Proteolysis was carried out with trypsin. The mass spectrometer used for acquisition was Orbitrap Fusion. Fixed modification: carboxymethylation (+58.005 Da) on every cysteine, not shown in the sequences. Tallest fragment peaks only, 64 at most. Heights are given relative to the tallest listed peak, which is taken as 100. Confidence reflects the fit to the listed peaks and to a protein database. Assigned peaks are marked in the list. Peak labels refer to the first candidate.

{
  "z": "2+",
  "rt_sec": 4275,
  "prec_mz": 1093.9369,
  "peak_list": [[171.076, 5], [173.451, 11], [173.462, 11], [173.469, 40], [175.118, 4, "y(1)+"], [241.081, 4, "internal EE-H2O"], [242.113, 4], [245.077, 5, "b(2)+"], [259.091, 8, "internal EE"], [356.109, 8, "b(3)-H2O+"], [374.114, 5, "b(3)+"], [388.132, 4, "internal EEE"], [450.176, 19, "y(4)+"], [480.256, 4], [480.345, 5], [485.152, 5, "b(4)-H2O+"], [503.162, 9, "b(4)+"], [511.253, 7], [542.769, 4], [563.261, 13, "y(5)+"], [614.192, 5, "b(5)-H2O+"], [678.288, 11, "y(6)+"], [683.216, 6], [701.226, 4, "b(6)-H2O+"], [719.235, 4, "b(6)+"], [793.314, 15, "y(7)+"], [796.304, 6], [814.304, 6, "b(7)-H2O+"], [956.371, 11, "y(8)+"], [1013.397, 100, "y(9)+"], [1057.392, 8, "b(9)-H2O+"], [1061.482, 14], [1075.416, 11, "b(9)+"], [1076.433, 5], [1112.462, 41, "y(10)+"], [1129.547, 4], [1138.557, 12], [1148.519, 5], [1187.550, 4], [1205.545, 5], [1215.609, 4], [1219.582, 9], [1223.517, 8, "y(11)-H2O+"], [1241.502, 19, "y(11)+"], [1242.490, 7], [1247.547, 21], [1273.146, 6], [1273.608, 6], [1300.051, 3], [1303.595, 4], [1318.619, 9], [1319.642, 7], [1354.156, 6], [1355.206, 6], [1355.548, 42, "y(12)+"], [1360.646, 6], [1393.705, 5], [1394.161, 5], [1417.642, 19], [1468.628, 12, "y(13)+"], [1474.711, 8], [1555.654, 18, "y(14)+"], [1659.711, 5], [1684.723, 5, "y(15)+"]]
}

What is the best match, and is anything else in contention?
EDEEESLNEVGYDDIGGCR (secure)

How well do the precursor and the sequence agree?
Using the theoretical m/z of 1093.9370, one obtains an error of 0.0 ppm.

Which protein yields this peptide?
Transitional endoplasmic reticulum ATPase (VCP, P03974), residues 192 to 210; the same sequence is also encoded elsewhere (other genes: 15).

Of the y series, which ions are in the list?
y1, y4, y5, y6, y7, y8, y9, y10, y11, y12, y13, y14 and y15.